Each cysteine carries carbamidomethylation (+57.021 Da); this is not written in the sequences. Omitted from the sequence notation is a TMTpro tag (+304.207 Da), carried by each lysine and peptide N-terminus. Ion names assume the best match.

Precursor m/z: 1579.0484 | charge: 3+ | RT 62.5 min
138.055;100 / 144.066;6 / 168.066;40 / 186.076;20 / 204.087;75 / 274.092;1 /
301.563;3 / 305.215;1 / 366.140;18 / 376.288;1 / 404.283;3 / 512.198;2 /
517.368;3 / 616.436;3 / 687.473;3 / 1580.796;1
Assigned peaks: none made
Peptide call: unknown

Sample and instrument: The sample was sourced from Mus musculus. Sample conditions: material: brain. enzyme=trypsin. Spectra were acquired by HCD fragmentation; the instrument was Q Exactive HF.